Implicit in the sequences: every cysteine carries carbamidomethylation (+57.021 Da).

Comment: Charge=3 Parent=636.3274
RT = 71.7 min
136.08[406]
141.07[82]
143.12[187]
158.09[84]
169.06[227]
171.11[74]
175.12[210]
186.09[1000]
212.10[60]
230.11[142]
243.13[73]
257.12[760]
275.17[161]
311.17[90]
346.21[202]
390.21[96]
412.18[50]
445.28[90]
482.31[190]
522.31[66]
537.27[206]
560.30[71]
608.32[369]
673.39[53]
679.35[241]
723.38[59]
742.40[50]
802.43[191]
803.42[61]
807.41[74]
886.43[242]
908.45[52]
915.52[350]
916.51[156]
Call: GILHTSGGYLTQAAFTNR - 0.90
Mass error: -4.9 ppm
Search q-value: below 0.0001
Precursor neutral mass: 1905.960 Da
Order taken from the database: G1-I2, L3-T5, S6-G8, T16-N17
Fragment annotation: 136.08 [imm(Y)] | 143.12 [a2] | 158.09 [y1-NH3] | 171.11 [b2] | 175.12 [y1] | 390.21 [y3] | 522.31 [b5] | 537.27 [y4] | 608.32 [y5] | 679.35 [y6] | 723.38 [b8] | 807.41 [y7] | 886.43 [b9] | 908.45 [y8]
Probable co-eluting peptide: ANAVLELDVAGAK (2+), giving 186.09 [b2] | 257.12 [b3] | 275.17 [y3] | 346.21 [y4] | 445.28 [y5] | 560.30 [y6] | 673.39 [y7] | 802.43 [y8] | 915.52 [y9]

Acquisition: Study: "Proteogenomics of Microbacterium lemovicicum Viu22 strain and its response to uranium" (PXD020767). Source species: Microbacterium sp. LEw-1055. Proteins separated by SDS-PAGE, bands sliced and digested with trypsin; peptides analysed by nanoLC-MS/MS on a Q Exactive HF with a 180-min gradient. Conditions of this sample: strain: Viu22. Proteolysis: trypsin. The experiment used Q Exactive HF as its mass spectrometer.